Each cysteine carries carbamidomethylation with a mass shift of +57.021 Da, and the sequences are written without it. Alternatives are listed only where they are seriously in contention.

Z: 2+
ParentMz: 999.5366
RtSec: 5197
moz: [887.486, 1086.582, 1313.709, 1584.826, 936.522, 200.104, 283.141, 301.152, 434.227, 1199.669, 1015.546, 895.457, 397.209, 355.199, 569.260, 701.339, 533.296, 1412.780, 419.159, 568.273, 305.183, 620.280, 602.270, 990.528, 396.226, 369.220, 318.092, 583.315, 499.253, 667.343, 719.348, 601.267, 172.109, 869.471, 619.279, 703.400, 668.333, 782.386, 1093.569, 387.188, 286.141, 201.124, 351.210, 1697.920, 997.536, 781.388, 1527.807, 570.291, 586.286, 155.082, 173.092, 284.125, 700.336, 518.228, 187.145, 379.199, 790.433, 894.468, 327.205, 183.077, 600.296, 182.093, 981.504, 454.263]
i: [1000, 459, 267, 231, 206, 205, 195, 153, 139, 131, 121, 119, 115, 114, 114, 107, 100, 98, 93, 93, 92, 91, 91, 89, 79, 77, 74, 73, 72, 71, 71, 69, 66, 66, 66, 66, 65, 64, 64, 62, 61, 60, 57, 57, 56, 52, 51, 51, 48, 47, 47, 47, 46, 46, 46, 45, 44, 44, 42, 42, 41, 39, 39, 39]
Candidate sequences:
1. QATIGDVNIAQPSGLVESAK 90%
Modifications: none
Elemental formula: C85H144N24O31
Precursor error: +7.9 ppm
Intensity explained: 78%
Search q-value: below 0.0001
From protein: Acyl-CoA binding protein (692575, Q9NBL4)
Observed mass: 1997.059 Da
Residues whose order the peaks leave open: Q1-A2, G14-L15, S18-K20
Interpreted peaks:
887.49 y9
1086.58 y11
1313.71 y13
1584.83 y16
200.10 b2
283.14 b3-H2O
301.15 b3
434.23 y4
1199.67 y12
1015.55 y10
895.46 b9-NH3
397.21 b4-NH3
355.20 internal PSGL
569.26 b6-NH3
533.30 y5
1412.78 y14
568.27 b6-H2O
305.18 y3
990.53 p-H2O^2
396.23 b4-H2O
583.32 internal PSGLVE
667.34 b7-H2O
172.11 a2
869.47 y9-H2O
703.40 y7
668.33 b7-NH3
1093.57 b11-H2O
387.19 internal TIGD
286.14 internal IGD
201.12 y2-NH3
1697.92 y17
997.54 y10-H2O
781.39 b8-H2O
1527.81 y15
586.29 b6
155.08 internal AT-H2O
173.09 internal AT
284.13 b3-NH3
790.43 y8
894.47 b9-H2O
327.21 internal VNI
183.08 b2-NH3
182.09 b2-H2O

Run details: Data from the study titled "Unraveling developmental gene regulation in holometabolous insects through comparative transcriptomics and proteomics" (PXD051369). Origin (species): Bombyx mori. Sample details: material: whole animal; time: pupa, day 3 post-pupation; stage: pupa. Digestion protease: trypsin. Acquisition details: instrument Orbitrap Exploris 480, fragmentation HCD.